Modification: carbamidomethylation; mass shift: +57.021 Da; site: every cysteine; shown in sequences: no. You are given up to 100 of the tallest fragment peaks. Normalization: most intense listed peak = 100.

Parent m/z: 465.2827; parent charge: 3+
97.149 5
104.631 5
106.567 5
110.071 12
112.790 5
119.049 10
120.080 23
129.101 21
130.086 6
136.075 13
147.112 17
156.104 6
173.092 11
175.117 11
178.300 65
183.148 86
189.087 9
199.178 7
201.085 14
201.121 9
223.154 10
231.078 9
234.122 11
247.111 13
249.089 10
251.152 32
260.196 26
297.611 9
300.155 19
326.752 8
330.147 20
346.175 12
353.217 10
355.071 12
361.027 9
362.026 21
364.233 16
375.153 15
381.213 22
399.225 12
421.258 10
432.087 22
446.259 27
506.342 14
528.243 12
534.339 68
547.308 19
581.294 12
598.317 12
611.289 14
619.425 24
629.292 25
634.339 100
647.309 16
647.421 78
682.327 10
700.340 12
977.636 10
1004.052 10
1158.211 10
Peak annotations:
110.07 Imm-H
129.10 y1-H2O+
130.09 y1-NH3+
147.11 y1+
223.15 a2+
251.15 b2+
260.20 y2+
300.16 int. GEI
364.23 b3+
446.26 y4+
506.34 a5+
534.34 b5+
547.31 y5+
619.43 a6+
634.34 y6+
647.42 b6+
Rank 1: IHILGLISTGEIK
Confidence in the match: 99%
Elemental formula: C64H112N16O18 | Share of listed intensity explained: 43% | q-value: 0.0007 | From protein: ATP-dependent DNA helicase Hel308 (hel308, A0A8T4H350) | Residues: 422-434 | Species: Methanococcus maripaludis | Neutral mass: 1392.826 Da

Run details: The sample under study is from Methanococcus maripaludis. Cleavage enzyme: trypsin. Run on Orbitrap Fusion Lumos.